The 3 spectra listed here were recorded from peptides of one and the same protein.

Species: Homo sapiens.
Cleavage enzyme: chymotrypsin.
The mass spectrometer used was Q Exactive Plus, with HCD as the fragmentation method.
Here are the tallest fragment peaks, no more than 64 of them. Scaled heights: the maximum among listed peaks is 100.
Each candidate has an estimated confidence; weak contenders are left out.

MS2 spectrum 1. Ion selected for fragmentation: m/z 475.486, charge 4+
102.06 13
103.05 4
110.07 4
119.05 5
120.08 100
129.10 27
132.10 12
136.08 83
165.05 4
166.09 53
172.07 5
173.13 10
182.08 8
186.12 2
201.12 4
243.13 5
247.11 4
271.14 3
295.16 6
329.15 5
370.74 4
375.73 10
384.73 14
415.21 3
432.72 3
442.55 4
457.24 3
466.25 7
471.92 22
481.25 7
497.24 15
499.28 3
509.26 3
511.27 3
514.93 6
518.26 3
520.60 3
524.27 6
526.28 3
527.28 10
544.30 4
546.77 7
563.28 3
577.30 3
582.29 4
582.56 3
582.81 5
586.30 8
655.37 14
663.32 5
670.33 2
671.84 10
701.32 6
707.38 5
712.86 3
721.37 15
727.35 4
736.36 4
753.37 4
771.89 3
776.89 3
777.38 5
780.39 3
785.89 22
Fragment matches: 166.09 (y1 +F), 329.15 (y2 +Y), 186.12 (b2 +GK), 586.30 (b5 +RDE), 701.32 (b6 +D), 415.21 (b7 2+ +K), 671.84 (b12 2+), 721.37 (b13 2+ +V), 481.25 (b13 3+), 785.89 (b14 2+ +E), 524.27 (b14 3+), 577.30 (b10-H2O 2+), 663.32 (b12-NH3 2+), 712.86 (b13-NH3 2+), 776.89 (b14-H2O 2+), 777.38 (b14-NH3 2+), 172.07 (int GN), 271.14 (int VGN), 102.06 (imm. E), 120.08 (imm. F), 136.08 (imm. Y)
First choice: GKRDEDKDKVGNVEYF [almost certain]

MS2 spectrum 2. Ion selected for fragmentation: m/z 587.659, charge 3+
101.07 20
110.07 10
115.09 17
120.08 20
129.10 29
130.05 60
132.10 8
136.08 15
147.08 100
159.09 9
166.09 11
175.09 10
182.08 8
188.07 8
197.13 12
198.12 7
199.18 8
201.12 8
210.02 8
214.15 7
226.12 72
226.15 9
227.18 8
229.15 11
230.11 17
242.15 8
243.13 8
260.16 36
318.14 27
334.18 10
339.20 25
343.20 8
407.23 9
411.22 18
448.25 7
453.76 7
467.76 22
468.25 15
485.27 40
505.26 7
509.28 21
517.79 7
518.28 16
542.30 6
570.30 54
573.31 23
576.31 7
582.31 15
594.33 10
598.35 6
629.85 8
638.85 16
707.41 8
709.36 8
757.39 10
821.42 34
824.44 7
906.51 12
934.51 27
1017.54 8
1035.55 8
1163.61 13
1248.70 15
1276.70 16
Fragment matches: 147.08 (y1 +Q), 260.16 (y2 +I), 485.27 (y4 +PQ), 598.35 (y5 +I), 570.30 (b5), 334.18 (b6 2+ +P), 821.42 (b8 +PG), 411.22 (b8 2+), 934.51 (b9 +L), 467.76 (b9 2+), 1035.55 (b10 +T), 518.28 (b10 2+), 1163.61 (b11 +Q), 582.31 (b11 2+), 1276.70 (b12 +I), 638.85 (b12 2+), 130.05 (y1-NH3), 242.15 (y2-H2O), 243.13 (y2-NH3), 1017.54 (b10-H2O), 509.28 (b10-H2O 2+), 573.31 (b11-H2O 2+), 629.85 (b12-H2O 2+), 101.07 (a1), 542.30 (a5), 906.51 (a9), 1248.70 (a12), 198.12 (int PQ-CO), 226.12 (int PQ), 230.11 (int TQ), 339.20 (int QIP), 343.20 (int LTQ), 594.33 (int PPGLTQ)
First choice: QDRVAPPGLTQIPQIQ [almost certain]

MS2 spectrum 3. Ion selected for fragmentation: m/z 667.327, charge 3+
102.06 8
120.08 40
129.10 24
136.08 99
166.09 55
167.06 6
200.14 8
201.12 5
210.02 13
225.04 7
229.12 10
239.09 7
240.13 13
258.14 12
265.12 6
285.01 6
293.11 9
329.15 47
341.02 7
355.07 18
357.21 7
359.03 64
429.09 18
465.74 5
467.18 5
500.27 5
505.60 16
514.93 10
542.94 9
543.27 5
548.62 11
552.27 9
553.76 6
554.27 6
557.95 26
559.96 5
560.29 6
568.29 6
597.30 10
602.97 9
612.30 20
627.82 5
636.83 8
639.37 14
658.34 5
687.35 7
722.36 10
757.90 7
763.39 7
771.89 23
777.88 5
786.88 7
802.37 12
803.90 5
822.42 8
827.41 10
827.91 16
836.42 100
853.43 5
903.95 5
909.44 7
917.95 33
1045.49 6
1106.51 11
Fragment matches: 166.09 (y1 +F), 329.15 (y2 +Y), 687.35 (b6), 802.37 (b7 +D), 465.74 (b8 2+ +K), 1045.49 (b9 +D), 636.83 (b11 2+ +KV), 722.36 (b13 2+ +GN), 771.89 (b14 2+ +V), 836.42 (b15 2+ +E), 917.95 (b16 2+ +Y), 627.82 (b11-H2O 2+), 763.39 (b14-NH3 2+), 827.41 (b15-H2O 2+), 827.91 (b15-NH3 2+), 909.44 (b16-NH3 2+), 201.12 (int VE-CO), 229.12 (int VE), 265.12 (int EY-CO), 293.11 (int EY), 102.06 (imm. E), 120.08 (imm. F), 136.08 (imm. Y)
First choice: TGKRDEDKDKVGNVEYF [almost certain]

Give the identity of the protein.
Sodium/potassium-transporting ATPase subunit beta-1 (ATP1B1, P05026).

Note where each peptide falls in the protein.
QDRVAPPGLTQIPQIQ (69-84), TGKRDEDKDKVGNVEYF (214-230), GKRDEDKDKVGNVEYF (215-230).

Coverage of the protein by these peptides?
The sequence coverage is 33 of 303 residues, equal to 11%.